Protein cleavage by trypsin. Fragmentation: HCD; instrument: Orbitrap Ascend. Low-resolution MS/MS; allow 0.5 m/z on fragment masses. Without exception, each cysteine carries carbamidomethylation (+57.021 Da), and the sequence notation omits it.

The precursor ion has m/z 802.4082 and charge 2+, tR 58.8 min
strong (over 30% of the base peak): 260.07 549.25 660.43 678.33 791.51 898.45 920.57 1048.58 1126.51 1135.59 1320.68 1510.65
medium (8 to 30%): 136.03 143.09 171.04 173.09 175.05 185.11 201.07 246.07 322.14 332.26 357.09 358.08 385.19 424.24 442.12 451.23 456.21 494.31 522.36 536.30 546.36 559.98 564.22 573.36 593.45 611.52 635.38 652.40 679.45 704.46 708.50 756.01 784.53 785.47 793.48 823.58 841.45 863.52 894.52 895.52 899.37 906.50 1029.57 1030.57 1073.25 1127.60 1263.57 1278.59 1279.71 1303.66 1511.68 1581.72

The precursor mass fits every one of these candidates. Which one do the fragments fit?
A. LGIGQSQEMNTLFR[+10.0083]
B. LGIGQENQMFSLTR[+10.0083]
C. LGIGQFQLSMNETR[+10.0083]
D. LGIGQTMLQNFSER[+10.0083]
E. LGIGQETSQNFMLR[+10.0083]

The answer is A. b and y ions with a match: 11 for A, 6 for B, 7 for C, 6 for D and 6 for E.

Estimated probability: 0.99
Annotated peaks:
a2	143.09
b2	171.04
y1	185.11
y2	332.26
b5-H2O	451.23
y4	546.36
y5	660.43
y6	791.51
parent-H2O++	793.48
y7	920.57
y8	1048.58
y9	1135.59
y10	1263.57
y11-NH3	1303.66
y11	1320.68